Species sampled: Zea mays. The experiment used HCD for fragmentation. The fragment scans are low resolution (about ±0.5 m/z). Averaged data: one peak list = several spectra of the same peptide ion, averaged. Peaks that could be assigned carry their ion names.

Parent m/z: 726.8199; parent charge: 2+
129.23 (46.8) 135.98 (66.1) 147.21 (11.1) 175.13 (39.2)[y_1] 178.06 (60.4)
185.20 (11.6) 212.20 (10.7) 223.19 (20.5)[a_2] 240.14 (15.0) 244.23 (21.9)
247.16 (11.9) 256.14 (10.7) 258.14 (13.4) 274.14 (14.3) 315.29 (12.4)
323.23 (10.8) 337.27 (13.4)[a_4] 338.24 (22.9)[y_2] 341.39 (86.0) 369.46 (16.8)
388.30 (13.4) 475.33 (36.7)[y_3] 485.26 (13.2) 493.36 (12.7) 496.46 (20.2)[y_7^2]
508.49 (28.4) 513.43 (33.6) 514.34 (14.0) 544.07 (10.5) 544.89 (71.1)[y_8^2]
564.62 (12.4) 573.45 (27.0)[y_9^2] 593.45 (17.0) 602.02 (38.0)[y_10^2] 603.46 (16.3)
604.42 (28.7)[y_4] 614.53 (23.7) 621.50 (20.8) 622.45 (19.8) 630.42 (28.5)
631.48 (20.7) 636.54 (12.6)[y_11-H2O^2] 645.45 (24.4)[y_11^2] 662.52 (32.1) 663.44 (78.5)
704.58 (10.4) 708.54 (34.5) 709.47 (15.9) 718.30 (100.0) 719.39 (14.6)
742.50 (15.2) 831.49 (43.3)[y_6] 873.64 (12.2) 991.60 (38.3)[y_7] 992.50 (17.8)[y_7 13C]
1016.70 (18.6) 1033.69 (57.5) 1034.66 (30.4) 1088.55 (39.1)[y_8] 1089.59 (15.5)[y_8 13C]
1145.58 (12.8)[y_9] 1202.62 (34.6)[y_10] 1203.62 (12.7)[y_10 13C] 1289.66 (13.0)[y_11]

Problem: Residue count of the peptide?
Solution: Length: 12 residues.

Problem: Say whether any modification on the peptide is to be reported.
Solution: Yes, namely carbamidomethylation on C6.

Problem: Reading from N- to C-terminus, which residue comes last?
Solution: Arginine, R.

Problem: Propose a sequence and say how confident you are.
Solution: {"YSGGPC[+57.0215]LNEHYR": "99%"}

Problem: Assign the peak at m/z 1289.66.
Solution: The peak at m/z 1289.66 is y_11: the last 11 residues (SGGPCLNEHYR), charge 1+.